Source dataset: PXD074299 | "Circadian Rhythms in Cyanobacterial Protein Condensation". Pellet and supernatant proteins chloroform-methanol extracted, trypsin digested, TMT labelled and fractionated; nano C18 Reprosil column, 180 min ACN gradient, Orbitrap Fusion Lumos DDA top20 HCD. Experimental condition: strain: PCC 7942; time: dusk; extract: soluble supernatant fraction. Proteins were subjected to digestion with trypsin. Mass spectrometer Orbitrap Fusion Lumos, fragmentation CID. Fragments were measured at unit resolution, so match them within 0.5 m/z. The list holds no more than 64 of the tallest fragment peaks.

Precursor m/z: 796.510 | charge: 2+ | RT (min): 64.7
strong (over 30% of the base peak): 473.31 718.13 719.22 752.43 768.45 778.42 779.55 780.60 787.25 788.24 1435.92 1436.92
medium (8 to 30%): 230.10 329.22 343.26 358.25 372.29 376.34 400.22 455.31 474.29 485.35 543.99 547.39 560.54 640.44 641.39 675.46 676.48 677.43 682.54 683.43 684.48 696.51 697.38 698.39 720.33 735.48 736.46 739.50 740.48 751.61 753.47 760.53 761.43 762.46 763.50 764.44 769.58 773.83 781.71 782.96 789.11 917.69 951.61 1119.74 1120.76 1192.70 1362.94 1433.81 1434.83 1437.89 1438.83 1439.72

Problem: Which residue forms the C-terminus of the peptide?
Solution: K = lysine.

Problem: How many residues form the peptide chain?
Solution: It has 8 residues.

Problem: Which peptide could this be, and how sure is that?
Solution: [TMT6plex]-GLFQSK[TMT6plex]PK[TMT6plex], 99%

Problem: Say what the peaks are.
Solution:
358.25 → y1-H2O
372.29 → a2
376.34 → y1
400.22 → b2
455.31 → y2-H2O
473.31 → y2
474.29 → y2 M+1
547.39 → b3
560.54 → b6 2+
675.46 → b4
676.48 → b4 M+1
762.46 → b5
787.25 → precursor-H2O 2+
917.69 → y4
1119.74 → b6
1120.76 → b6 M+1
1192.70 → y6

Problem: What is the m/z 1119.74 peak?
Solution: The ion observed at m/z 1119.74 is b6. It represents the first 6 residues (GLFQSK), charge 1+.

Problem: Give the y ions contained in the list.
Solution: y1, y2, y4 and y6.